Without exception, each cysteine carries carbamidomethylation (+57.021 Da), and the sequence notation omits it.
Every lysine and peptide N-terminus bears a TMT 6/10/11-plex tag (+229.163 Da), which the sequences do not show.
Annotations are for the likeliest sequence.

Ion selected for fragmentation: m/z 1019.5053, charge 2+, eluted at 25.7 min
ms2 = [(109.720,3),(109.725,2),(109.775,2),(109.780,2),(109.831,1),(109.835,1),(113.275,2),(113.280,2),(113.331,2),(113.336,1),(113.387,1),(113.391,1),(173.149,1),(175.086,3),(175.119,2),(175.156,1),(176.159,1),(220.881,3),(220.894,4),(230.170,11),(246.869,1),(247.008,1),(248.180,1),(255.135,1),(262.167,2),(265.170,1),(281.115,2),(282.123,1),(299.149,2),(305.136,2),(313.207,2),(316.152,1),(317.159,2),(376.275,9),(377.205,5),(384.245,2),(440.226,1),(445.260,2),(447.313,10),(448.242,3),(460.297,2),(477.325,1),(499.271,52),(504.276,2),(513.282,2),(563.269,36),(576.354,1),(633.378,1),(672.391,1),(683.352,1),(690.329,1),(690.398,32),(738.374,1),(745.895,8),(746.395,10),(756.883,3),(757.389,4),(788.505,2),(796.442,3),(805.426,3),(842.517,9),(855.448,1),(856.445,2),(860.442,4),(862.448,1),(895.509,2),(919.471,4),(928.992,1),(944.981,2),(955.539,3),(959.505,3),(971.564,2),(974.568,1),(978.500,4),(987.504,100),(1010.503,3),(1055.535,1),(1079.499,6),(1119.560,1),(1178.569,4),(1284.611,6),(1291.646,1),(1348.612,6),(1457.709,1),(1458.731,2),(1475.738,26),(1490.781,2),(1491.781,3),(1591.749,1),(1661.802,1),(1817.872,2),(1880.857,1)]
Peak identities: intact tag (230.170); y1 (376.275); b1 (377.205); b2-CH4SO (384.245); y2 (447.313); b2 (448.242); b3-CH4SO (499.271); b3 (563.269); y3 (576.354); y4 (633.378); y5-H2O (672.391); b5-CH4SO (683.352); y5 (690.398); y13 2+ (738.374); b6-CH4SO (796.442); y6 (805.426); b6 (860.442); y7 (862.448); b7-CH4SO (895.509); y8 (919.471); b7 (959.505); precursor-CH4SO 2+ (987.504); precursor-H2O 2+ (1010.503); b8-CH4SO (1055.535); y9 (1079.499); y10 (1178.569); b11-CH4SO (1284.611); y11 (1291.646); b11 (1348.612); y13 (1475.738); y15 (1661.802)
Putative IDs: {"M[Oxidation]ADPSIVCGGN[Deamidated]GGEAK": "very high"}
Molecular formula: C78[13C]8H142N20[15N]2O30S2 | Mass error: +2.3 ppm | Share of listed intensity explained: 72% | Bonds covered: 14 of 15 | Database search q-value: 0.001 | From protein: Pyruvate:ferredoxin oxidoreductase (nifJ, A0ABX6NC80) | Location: 1170-1185

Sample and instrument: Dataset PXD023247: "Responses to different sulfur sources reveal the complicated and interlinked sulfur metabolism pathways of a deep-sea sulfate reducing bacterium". Source organism: Oceanidesulfovibrio marinus. Conditions of this sample: run type: fraction series; strain: CS1; material: cells. The digest was prepared with trypsin. The instrument in this experiment was Q Exactive Plus; ions were fragmented by HCD.